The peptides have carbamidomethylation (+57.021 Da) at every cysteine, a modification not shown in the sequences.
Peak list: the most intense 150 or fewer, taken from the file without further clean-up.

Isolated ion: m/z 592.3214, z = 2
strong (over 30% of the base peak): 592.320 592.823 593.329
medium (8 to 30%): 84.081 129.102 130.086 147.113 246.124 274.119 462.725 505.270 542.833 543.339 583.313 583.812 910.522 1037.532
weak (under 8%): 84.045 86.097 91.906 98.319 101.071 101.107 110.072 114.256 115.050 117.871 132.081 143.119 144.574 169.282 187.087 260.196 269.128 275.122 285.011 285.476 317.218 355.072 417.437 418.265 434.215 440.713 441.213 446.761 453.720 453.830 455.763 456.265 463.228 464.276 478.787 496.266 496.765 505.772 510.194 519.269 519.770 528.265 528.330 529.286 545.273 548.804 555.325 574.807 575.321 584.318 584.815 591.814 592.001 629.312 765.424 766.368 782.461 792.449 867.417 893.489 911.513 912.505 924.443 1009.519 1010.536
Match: SWQARHTGIK (prob. 99%)
Mods: none
Elemental formula: C52H82N18O14
Precursor mass error: +2.1 ppm
Explained intensity: 76%
Source protein: Splicing factor 3B subunit 1 (SF3B1, O75533)
Residues: 657-666
Precursor neutral mass: 1182.628 Da
Residues whose order the peaks leave open: A4-R5
Fragment matches:
imm(Q-NH3) 84.045
imm(K-NH3) 84.081
imm(L/I) 86.097
imm(Q) 101.071
imm(K) 101.107
imm(H) 110.072
y1-H2O 129.102
y1-NH3 130.086
y1 147.113
a2 246.124
y2 260.196
b2 274.119
b2 isotope 275.122
y3 317.218
y4 418.265
b7 2+ 434.215
y8-H2O 2+ 446.761
b8-H2O 2+ 453.720
y8 2+ 455.763
y8 2+ isotope 456.265
b8 2+ 462.725
b8 2+ isotope 463.228
b9 2+ 519.269
b9 2+ isotope 519.770
y9 2+ 548.804
y5 555.325
parent-H2O 2+ 583.313
parent-H2O 2+ isotope 583.812
parent-H2O 2+ 2nd isotope 584.318
parent-H2O 2+ 3rd isotope 584.815
parent 2+ 592.320
parent 2+ isotope 592.823
parent 2+ 2nd isotope 593.329
b5 629.312
b6 766.368
y7 782.461
b7 867.417
y8-NH3 893.489
y8 910.522
b8 924.443
b9 1037.532

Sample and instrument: Sample from Homo sapiens. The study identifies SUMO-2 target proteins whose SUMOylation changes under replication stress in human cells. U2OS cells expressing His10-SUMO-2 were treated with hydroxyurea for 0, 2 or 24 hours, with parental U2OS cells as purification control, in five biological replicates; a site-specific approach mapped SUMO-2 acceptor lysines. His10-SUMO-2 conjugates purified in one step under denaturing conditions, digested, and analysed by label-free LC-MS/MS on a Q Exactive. Sample conditions: strain: U2OS; treatment: untreated; time: 0 h; extract: His10-SUMO-2 conjugate purification (denaturing). Proteins were digested with trypsin. The spectra were recorded with HCD fragmentation.